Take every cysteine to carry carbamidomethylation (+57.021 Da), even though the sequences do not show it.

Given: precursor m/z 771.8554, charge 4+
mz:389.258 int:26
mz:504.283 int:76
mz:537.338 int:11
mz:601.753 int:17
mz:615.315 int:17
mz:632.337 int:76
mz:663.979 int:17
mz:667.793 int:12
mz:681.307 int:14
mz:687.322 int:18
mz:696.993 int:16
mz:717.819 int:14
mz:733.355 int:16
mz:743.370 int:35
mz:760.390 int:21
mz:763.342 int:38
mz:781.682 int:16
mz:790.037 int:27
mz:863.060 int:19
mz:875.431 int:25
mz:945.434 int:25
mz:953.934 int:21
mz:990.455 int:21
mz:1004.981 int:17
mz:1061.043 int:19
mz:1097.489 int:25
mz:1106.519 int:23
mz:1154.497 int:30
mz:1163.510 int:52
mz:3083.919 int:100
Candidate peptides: {"EDKQTDGDRWRGLAYDTSDDQQDITR": 0.90}
Modifications: none; Chemical formula: C126H194N40O51; Calculated monoisotopic mass: 3083.3817 Da; Intensity explained: 47%; Bonds covered: 8 of 25; Precursor neutral mass: 3083.392 Da; Residues the ladder does not order: E1-D6, G7-D16, T17-S18, I24-R26
Ions assigned:
- y3, 389.258
- y4, 504.283
- y5-NH3, 615.315
- y5, 632.337
- y6-NH3, 743.370
- y6, 760.390
- y20+++, 790.037
- y7, 875.431
- b16-NH3++, 945.434
- b16++, 953.934
- y8, 990.455
- b20-NH3++, 1154.497

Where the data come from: Sampled organism(s): Arabidopsis thaliana. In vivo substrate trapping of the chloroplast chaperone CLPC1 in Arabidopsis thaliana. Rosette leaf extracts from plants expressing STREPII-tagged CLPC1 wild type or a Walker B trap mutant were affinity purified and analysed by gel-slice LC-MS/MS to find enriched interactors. Digestion was done with trypsin. Note that the instrument was Q Exactive.